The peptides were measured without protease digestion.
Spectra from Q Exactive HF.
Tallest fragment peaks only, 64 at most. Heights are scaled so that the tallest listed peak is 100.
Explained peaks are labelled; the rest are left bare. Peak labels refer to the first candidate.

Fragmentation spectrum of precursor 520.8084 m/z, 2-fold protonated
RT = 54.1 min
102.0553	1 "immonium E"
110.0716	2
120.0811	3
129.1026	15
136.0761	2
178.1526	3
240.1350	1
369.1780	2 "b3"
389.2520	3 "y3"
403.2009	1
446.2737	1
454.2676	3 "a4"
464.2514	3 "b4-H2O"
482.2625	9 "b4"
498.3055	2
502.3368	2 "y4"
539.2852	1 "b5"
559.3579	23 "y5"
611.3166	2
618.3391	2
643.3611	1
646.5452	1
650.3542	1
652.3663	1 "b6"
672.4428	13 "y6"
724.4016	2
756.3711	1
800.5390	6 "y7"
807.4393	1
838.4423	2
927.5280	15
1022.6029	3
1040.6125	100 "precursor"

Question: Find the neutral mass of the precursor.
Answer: Neutral mass = 2 × (m/z − 1.00728) = 1039.602 Da.

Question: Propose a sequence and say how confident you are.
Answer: (-17.03)-QEKLGLTRI [99%]

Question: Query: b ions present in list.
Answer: b3, b4, b5 and b6.

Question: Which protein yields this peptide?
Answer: ADP-ribosylation factor 6 (ARF6, P62330), residues 136 to 144.

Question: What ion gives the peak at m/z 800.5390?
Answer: Peak at m/z 800.5390, assigned y7: the last 7 residues (KLGLTRI), charge 1+.